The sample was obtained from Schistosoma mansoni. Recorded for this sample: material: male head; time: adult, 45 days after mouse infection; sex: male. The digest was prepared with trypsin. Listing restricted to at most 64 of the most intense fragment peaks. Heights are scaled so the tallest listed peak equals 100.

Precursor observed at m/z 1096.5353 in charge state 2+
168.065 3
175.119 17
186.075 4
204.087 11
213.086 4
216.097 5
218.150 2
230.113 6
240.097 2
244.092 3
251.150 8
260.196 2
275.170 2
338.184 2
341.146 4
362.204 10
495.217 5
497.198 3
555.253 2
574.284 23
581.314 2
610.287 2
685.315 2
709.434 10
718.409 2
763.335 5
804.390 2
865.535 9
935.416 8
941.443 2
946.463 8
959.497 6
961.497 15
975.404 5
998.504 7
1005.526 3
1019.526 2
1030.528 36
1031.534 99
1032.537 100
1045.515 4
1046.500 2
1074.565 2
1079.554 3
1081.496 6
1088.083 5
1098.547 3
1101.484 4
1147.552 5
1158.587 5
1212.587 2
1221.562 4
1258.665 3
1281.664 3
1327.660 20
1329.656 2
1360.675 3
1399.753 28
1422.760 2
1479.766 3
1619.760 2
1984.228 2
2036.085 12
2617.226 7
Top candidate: LHEDLSHNVLVTMEPDSGAK
ID confidence: very likely, 90%
Modifications: none; Chemical formula: C93H150N26O33S; Precursor mass error: -0.9 ppm; Explained intensity: 13%; From protein: Voltage-dependent anion-selective channel,putative (G4M1U8); Location: 88-107; Organism: Schistosoma mansoni; Observed mass: 2191.056 Da; Residues the ladder does not order: L1-H2, E3-D4, L5-H7, N8-V9, T12-E14, P15-D16, A19-K20
Fragment assignments:
- 218.150: y2
- 275.170: y3
- 362.204: y4
- 574.284: y6
- 935.416: y9
- 1147.552: y11
- 1360.675: y13
- 251.150: b2
- 495.217: b4
- 1045.515: b9
- 1158.587: b10
- 685.315: y7-H2O